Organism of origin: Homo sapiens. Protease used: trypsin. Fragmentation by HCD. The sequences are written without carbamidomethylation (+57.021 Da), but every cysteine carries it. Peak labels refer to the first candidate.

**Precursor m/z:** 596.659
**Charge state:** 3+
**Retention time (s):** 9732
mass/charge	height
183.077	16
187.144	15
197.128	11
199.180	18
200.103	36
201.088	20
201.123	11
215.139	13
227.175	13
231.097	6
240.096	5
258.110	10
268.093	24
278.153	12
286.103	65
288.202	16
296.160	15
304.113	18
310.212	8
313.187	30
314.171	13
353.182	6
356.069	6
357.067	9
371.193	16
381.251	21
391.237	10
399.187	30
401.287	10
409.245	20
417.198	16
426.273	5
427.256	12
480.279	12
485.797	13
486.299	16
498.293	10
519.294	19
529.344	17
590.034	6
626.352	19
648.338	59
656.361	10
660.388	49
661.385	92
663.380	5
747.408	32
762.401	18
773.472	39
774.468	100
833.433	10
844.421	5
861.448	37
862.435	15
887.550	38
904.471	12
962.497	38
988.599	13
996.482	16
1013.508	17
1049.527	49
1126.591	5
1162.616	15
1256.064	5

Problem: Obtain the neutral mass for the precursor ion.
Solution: Multiplying (m/z − 1.00728) by 3 gives a neutral mass of 1786.955 Da.

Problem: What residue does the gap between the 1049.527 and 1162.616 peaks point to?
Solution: Measured gap 113.089 versus residue mass 113.084: a match to leucine or isoleucine (L/I).

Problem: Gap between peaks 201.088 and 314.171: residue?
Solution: The gap comes to 113.083. The residue that fits is leucine or isoleucine (L/I), residue mass 113.084.

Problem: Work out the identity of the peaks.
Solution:
278.153,y2 +MK
391.237,y3 +L
519.294,y4 +Q
648.338,y5 +E
747.408,y6 +V
861.448,y7 +N
962.497,y8 +T
1049.527,y9 +S
1162.616,y10 +I
201.088,b2 +EA
314.171,b3 +L
427.256,b4 +I
498.293,b5 +A
626.352,b6 +Q
844.421,y7-NH3
183.077,b2-H2O
296.160,b3-H2O
409.245,b4-H2O
480.279,b5-H2O
313.187,IAQ internal
353.182,EQL-H2O internal
371.193,EQL internal
426.273,LIAQ internal

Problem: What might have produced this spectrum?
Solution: EALIAQISTNVEQLMK
Confidence in the match: 0.99

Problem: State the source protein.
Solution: IQ calmodulin-binding motif-containing protein 1 (IQCB1, Q15051), residues 508 to 523.

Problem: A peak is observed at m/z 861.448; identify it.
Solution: m/z 861.448 is labelled y7, which refers to the last 7 residues (NVEQLMK), charge 1+.

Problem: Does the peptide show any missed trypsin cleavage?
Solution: No.

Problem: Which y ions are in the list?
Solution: y2, y3, y4, y5, y6, y7, y8, y9 and y10.